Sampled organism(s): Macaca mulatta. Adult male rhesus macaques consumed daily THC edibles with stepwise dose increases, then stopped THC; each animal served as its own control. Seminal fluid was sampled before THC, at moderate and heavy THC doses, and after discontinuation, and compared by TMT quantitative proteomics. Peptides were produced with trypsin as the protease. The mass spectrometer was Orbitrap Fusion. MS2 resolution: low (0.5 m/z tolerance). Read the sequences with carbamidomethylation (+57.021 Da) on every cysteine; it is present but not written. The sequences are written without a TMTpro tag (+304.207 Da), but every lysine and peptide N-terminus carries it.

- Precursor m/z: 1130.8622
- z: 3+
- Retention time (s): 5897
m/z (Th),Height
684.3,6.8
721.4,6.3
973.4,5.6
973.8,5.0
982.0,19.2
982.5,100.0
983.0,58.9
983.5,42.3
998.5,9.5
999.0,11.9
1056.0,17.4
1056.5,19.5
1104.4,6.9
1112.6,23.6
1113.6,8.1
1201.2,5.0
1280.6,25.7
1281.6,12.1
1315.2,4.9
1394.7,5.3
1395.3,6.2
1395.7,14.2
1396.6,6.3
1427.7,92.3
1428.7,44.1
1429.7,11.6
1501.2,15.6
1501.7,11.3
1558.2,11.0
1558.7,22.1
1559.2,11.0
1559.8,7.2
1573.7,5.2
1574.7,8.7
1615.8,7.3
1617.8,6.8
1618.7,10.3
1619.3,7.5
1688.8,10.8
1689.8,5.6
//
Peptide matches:
- ESTVFEDLSDPAERDN[Deamidated]YELLCPDNTR, tentative
Measured neutral mass: 3389.565 Da
Peak assignments:
y10+	1280.6
y11+	1395.7
y16++	982.5
b4+	721.4
b7+	1112.6
b10+	1427.7
b15++	998.5
b16++	1056.0
b20++	1315.2
b21++	1395.3
b23++	1501.2
b24++	1558.2
y16-H2O++	973.4
b7+ iso1	1113.6
y10+ iso1	1281.6
y11+ iso1	1396.6
b10+ iso1	1428.7